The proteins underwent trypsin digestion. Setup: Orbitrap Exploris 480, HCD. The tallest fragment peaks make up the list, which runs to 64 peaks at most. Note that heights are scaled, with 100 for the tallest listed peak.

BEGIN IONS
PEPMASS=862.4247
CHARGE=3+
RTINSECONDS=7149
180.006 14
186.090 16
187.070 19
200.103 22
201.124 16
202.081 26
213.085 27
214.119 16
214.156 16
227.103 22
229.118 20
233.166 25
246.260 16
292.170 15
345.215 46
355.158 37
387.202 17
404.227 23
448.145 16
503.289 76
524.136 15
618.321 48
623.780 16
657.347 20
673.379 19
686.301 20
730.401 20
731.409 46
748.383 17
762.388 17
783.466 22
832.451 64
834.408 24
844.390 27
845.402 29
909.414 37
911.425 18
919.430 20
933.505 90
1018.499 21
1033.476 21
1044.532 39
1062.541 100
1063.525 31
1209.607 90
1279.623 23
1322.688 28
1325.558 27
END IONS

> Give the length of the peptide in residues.
22 residues in total.

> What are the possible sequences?
YKGLGEM(ox)NPEQLFETTLDVTQR
How sure: very high

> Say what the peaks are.
y9	1062.54
y8	933.51
y10	1209.61
y4	503.29
y7	832.45
y5	618.32
y6	731.41
y9-18	1044.53
b8	909.41
y11	1322.69
y3	404.23
PE internal	227.10
b18-17^2	1033.48
LD internal	229.12
b16-17^2	919.43
GE internal	187.07
y3-17	387.20
b11-17^2	623.78
VT internal	201.12
b2	292.17